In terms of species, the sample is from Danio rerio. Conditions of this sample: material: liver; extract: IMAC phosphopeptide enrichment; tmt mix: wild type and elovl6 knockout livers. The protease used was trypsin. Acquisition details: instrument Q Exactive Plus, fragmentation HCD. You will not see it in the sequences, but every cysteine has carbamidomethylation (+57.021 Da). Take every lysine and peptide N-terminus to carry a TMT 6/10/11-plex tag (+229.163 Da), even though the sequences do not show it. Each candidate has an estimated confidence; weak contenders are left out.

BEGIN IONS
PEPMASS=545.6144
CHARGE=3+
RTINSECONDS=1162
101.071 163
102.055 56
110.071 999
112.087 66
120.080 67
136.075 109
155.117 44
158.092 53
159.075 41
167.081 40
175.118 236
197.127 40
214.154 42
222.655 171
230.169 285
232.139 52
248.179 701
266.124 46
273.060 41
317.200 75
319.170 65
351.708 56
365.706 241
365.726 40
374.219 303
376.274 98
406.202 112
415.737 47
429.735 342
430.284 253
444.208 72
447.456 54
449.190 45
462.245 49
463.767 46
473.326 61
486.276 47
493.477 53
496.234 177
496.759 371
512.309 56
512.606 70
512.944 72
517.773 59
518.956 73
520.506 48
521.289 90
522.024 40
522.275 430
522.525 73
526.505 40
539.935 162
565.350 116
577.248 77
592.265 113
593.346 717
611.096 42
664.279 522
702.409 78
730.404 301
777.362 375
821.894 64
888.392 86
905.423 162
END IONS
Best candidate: SLYHQISQNCR (0.99)
PTMs: only the fixed ones
Formula: C66[13C]4H112N21[15N]O21S
Precursor error: +1.0 ppm
Precursor neutral mass: 1633.821 Da
Termini: one end was not made by the enzyme
Peak annotations: 175.118 is y1 +R, 449.190 is y3 +NC, 577.248 is y4 +Q, 664.279 is y5 +S, 777.362 is y6 +I, 905.423 is y7 +Q, 317.200 is b1 +S, 430.284 is b2 +L, 593.346 is b3 +Y, 730.404 is b4 +H, 365.706 is b4++, 429.735 is b5++ +Q, 486.276 is b6++ +I, 158.092 is y1-NH3, 888.392 is y7-NH3, 444.208 is y7-H2O++, 565.350 is a3, 702.409 is a4, 539.935 is p-NH3+++, 266.124 is int. HQ, 101.071 is imm(Q), 110.071 is imm(H), 112.087 is imm(R-NH3), 136.075 is imm(Y), 230.169 is whole tag